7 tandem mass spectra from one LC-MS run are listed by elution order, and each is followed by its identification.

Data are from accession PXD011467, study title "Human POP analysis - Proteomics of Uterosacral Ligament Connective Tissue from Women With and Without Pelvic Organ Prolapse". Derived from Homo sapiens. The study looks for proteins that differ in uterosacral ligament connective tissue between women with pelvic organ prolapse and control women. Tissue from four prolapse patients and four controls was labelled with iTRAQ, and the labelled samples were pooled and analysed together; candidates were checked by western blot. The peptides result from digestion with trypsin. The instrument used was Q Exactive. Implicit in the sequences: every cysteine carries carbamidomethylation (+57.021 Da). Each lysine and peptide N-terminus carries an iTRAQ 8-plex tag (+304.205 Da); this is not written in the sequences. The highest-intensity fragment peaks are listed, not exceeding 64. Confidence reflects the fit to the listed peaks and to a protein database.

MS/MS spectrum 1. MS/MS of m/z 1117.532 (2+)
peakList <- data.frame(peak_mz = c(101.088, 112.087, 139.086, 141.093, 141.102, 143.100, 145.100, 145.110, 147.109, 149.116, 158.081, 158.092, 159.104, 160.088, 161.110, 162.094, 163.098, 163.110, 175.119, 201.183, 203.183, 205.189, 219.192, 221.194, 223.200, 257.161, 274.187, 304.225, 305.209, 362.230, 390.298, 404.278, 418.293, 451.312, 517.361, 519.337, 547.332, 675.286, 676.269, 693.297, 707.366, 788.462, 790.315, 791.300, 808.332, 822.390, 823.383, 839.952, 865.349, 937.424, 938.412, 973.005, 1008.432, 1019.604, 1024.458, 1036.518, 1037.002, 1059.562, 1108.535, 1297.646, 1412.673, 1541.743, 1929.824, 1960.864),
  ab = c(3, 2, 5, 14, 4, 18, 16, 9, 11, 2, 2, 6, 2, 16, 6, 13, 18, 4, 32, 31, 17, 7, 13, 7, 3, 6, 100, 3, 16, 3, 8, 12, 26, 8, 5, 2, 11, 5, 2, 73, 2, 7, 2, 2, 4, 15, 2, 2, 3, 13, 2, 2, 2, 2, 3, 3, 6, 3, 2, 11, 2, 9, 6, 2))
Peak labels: [(112.087, "immonium R-NH3"), (158.092, "y1-NH3+"), (175.119, "y1+"), (257.161, "y2-NH3+"), (274.187, "y2+"), (390.298, "a1+"), (418.293, "b1+"), (519.337, "a2+"), (547.332, "b2+"), (675.286, "y6-H2O+"), (676.269, "y6-NH3+"), (693.297, "y6+"), (707.366, "b3+"), (790.315, "y7-H2O+"), (791.300, "y7-NH3+"), (808.332, "y7+"), (822.390, "b4+"), (865.349, "y8+"), (937.424, "b5+"), (1108.535, "prec-H2O++"), (1297.646, "y9+"), (1412.673, "y10+"), (1541.743, "b8+"), (1960.864, "b12+")]
Proposed peptide: IECDDKGDGSCDVR (very high, 99%)
Formula: C75[13C]14H148N26[15N]2O34S2
Cleavages seen: 10 of 13
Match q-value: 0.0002
Neutral mass: 2233.049 Da

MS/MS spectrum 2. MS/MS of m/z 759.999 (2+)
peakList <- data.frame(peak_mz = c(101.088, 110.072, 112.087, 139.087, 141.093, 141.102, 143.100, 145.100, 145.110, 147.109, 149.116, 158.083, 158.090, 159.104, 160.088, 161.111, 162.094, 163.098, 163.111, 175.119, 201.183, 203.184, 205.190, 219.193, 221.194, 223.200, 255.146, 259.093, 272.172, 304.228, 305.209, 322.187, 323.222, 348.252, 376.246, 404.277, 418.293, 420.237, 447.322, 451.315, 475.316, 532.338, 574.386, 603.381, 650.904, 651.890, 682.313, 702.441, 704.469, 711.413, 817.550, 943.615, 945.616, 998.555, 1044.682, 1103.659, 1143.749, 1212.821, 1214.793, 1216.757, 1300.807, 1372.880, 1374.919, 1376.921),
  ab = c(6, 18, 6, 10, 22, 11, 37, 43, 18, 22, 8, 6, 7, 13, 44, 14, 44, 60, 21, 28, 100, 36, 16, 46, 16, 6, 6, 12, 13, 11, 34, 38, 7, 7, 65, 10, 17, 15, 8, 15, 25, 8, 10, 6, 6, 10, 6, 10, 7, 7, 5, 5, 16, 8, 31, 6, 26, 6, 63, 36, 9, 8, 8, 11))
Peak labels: [(112.087, "immonium R-NH3"), (158.090, "y1-NH3+"), (175.119, "y1+"), (255.146, "y2-NH3+"), (272.172, "y2+"), (305.209, "whole tag"), (348.252, "a1+"), (376.246, "b1+"), (447.322, "a2+"), (475.316, "b2+"), (574.386, "b3+"), (702.441, "b4+"), (704.469, "y3+"), (817.550, "y4+"), (945.616, "y5+"), (1044.682, "y6+"), (1143.749, "y7+")]
Proposed peptide: AVVQLKPR (very high, 99%)
Formula: C55[13C]14H123N19[15N]2O16
Cleavages seen: 7 of 7
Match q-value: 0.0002
Taxon: Homo sapiens
Neutral mass: 1517.983 Da

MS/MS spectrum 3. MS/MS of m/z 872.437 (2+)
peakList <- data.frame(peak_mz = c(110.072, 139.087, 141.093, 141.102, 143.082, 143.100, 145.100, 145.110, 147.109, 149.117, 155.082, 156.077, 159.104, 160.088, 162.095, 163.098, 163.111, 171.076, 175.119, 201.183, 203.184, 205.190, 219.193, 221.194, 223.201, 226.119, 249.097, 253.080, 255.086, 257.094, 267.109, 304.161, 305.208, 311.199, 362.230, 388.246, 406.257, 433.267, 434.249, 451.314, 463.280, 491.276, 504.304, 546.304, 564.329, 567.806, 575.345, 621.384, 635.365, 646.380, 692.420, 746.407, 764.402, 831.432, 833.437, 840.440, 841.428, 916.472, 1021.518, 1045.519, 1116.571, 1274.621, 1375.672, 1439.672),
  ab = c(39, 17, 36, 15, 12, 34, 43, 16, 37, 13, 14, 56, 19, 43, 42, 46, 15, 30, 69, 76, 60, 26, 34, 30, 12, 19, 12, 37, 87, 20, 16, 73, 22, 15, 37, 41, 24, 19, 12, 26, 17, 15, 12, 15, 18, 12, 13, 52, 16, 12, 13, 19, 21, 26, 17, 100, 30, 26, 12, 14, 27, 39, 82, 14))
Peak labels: [(175.119, "y1+"), (304.161, "y2+"), (406.257, "b1+"), (463.280, "b2+"), (564.329, "b3+"), (635.365, "b4+"), (746.407, "y6+"), (764.402, "b5+"), (833.437, "y7+"), (840.440, "prec-CH4SO++"), (916.472, "y8-CH4SO+"), (1045.519, "y9-CH4SO+"), (1274.621, "y12-CH4SO+")]
Proposed peptide: TGTAEM[+15.9949]SSILEER (high, 90%)
Formula: C64[13C]7H122N19[15N]O28S
Cleavages seen: 9 of 12
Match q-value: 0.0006
Taxon: Homo sapiens
Neutral mass: 1742.859 Da

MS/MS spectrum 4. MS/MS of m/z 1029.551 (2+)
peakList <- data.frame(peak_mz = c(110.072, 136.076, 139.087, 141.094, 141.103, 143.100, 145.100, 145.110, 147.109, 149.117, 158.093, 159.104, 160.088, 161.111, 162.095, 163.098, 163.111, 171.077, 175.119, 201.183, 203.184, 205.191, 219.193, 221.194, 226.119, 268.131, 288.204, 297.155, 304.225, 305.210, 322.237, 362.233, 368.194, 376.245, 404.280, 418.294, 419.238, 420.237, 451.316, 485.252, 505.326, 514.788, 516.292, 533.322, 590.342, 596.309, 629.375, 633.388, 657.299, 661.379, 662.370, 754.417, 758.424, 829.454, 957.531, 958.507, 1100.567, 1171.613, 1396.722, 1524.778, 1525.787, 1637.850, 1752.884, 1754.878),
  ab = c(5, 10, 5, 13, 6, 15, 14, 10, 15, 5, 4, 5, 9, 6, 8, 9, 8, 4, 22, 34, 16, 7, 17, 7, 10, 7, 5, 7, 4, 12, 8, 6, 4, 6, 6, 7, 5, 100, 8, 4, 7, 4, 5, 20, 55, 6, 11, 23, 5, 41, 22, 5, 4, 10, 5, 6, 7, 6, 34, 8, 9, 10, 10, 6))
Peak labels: [(158.093, "y1-NH3+"), (175.119, "y1+"), (288.204, "y2+"), (418.294, "b1+"), (419.238, "y3+"), (629.375, "y5+"), (633.388, "b3+"), (758.424, "y6+"), (1752.884, "b13-H2O+")]
Proposed peptide: LNTAEIPCPEPIMLR (high, 90%)
Formula: C83[13C]7H152N23[15N]O26S2
Cleavages seen: 7 of 14
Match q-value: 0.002
Taxon: Homo sapiens
Neutral mass: 2057.087 Da
Likely also present: DLGAPQAAAEAELAAAQR, charge 2, m/z 1029.05; its peaks: y5+ 516.292, b2+ 533.322, b3+ 590.342, b4+ 661.379, y8+ 829.454, b7+ 957.531, y11+ 1100.567, y12+ 1171.613, y14+ 1396.722, y16+ 1524.778

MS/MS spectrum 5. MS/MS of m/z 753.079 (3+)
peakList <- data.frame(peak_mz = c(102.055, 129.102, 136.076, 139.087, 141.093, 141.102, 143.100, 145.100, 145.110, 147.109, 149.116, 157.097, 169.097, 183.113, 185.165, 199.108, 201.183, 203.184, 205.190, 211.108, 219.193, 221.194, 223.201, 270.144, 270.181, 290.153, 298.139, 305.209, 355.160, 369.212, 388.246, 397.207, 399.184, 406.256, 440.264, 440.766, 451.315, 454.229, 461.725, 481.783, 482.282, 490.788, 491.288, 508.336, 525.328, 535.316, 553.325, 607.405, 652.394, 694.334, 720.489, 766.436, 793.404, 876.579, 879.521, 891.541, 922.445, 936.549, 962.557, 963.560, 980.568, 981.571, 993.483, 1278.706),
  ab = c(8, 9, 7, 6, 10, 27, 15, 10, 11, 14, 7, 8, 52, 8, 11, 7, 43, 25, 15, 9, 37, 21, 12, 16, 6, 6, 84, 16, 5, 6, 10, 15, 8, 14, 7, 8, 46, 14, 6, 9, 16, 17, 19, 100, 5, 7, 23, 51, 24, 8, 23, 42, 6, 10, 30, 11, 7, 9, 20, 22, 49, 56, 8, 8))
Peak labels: [(102.055, "immonium E"), (305.209, "whole tag"), (451.315, "y1+"), (694.334, "b3+"), (793.404, "b4+"), (891.541, "y5+"), (922.445, "b5+"), (993.483, "b6+")]
Proposed peptide: MEEVEAM[+15.9949]LLPETLK (high, 90%)
Formula: C85[13C]14H169N21[15N]2O31S2
Cleavages seen: 6 of 13
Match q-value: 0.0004
Taxon: Homo sapiens
Neutral mass: 2256.215 Da

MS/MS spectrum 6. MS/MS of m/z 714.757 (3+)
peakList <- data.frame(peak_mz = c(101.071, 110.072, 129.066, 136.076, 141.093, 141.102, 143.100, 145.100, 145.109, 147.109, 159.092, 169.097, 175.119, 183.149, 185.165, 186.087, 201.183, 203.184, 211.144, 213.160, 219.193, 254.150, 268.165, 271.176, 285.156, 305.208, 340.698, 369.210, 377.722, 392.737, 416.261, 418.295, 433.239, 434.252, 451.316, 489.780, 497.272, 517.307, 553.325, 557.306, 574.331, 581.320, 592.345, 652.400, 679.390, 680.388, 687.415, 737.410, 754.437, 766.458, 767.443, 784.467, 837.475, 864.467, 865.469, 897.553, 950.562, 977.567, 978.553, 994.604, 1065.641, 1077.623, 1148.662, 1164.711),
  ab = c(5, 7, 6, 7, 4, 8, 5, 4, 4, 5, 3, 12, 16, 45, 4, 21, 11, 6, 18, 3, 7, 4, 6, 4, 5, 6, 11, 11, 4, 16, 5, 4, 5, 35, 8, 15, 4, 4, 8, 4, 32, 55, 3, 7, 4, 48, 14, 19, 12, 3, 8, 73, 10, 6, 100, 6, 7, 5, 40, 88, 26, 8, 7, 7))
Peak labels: [(101.071, "immonium Q"), (129.066, "GA internal"), (141.102, "AP-CO internal"), (169.097, "AP internal"), (175.119, "y1+"), (183.149, "PL-CO internal"), (185.165, "LV-CO internal"), (186.087, "GQ internal"), (211.144, "PL internal"), (213.160, "LV internal"), (268.165, "VAP internal"), (271.176, "y2-NH3+"), (285.156, "VGQ internal"), (392.737, "y8++"), (416.261, "y4+"), (434.252, "b1+"), (497.272, "PLGTGA internal"), (517.307, "y5+"), (553.325, "a2+"), (557.306, "y6-NH3+"), (574.331, "y6+"), (581.320, "b2+"), (652.400, "a3+"), (680.388, "b3+"), (687.415, "y7+"), (737.410, "b4+"), (766.458, "y8-H2O+"), (767.443, "y8-NH3+"), (784.467, "y8+"), (837.475, "a5+"), (865.469, "b5+"), (897.553, "y9+"), (950.562, "a6+"), (978.553, "b6+"), (994.604, "y10+"), (1065.641, "y11+"), (1077.623, "b7+"), (1148.662, "b8+"), (1164.711, "y12+")]
Proposed peptide: EFVGQLVAPLPLGTGALR (very high, 99%)
Formula: C92[13C]7H164N25[15N]O26
Cleavages seen: 15 of 17
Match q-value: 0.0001
Taxon: Homo sapiens
Neutral mass: 2141.249 Da

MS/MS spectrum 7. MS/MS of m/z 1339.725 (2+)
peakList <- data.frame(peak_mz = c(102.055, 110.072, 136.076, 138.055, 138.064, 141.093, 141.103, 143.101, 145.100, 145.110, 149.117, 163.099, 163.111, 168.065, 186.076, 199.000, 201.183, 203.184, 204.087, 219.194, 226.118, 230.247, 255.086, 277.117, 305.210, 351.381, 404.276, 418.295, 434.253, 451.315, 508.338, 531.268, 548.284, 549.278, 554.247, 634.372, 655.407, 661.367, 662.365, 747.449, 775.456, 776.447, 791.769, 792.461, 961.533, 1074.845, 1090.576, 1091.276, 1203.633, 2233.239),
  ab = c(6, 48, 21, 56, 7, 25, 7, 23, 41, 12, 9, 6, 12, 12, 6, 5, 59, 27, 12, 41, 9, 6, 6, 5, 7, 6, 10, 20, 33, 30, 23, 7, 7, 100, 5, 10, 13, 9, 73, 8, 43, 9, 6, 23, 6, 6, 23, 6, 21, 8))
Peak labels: [(102.055, "immonium E"), (110.072, "immonium H"), (305.210, "whole tag"), (434.253, "b1+"), (451.315, "y1+"), (508.338, "y2+"), (531.268, "b2-H2O+"), (549.278, "b2+"), (634.372, "a3+"), (655.407, "y3+"), (662.365, "b3+"), (747.449, "a4+"), (775.456, "b4+"), (792.461, "y4+"), (961.533, "b5+"), (1090.576, "b6+"), (1203.633, "b7+")]
Proposed peptide: EDLIWELLNQAQEHFGK (very high, 99%)
Formula: C108[13C]14H188N30[15N]2O35
Cleavages seen: 11 of 16
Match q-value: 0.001
Taxon: Homo sapiens
Neutral mass: 2677.435 Da